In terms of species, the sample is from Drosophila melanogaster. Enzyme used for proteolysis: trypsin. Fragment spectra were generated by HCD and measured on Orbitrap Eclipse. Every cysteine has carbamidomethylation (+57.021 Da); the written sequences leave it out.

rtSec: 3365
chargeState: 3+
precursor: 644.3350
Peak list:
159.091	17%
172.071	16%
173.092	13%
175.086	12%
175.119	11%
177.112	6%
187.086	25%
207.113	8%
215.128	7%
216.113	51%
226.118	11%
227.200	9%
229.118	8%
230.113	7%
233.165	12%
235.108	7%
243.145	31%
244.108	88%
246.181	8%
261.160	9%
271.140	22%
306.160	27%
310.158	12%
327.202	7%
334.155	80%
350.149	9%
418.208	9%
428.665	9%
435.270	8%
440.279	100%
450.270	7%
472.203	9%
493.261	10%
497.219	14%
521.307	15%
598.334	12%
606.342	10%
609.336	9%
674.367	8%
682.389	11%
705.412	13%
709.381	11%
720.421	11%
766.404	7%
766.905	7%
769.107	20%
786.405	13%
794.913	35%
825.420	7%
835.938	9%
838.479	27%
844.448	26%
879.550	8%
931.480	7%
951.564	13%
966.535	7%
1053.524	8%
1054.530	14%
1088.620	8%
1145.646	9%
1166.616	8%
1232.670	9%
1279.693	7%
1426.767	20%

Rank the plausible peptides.
GWVGNANSGHLGFLAGFVK
Conf.: 0.99

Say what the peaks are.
{"246.181": "y2", "450.270": "y4", "521.307": "y5", "261.160": "y5^2", "838.479": "y8", "951.564": "y9", "1088.620": "y10", "1145.646": "y11", "1232.670": "y12", "709.381": "y14^2", "766.404": "y15^2", "794.913": "y16^2", "844.448": "y17^2", "244.108": "b2", "786.405": "y16-NH3^2", "835.938": "y17-NH3^2", "216.113": "a2", "271.140": "internal VGN", "159.091": "imm. W", "766.905": "y15^2 isotope"}

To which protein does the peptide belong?
Putative fatty acyl-CoA reductase CG8303 (CG8303, A1ZAI3), residues 277 to 295.